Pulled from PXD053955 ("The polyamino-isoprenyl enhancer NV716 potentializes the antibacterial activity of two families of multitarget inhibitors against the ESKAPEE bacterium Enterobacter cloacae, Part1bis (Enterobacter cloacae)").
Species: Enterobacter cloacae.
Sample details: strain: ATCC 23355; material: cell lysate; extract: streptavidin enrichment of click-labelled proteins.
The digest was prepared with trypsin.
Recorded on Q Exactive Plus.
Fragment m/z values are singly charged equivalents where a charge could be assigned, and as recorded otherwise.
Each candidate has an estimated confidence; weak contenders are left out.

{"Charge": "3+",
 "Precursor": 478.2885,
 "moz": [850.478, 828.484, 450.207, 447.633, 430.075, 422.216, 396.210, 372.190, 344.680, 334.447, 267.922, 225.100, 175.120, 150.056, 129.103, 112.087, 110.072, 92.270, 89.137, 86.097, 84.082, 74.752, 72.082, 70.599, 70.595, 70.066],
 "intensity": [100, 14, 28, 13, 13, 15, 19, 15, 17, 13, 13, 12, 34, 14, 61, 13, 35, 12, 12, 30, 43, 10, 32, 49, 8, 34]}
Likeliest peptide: KKPVLSYELLSR [tentative, 60%] or another sequence or form [tentative, 40%]
Neutral mass: 1431.844 Da
Fragment assignments: imm. P at 70.07, imm. V at 72.08, imm. K-NH3 at 84.08, imm. L/I at 86.10, imm. R-NH3 at 112.09, b2++ at 129.10, y1+ at 175.12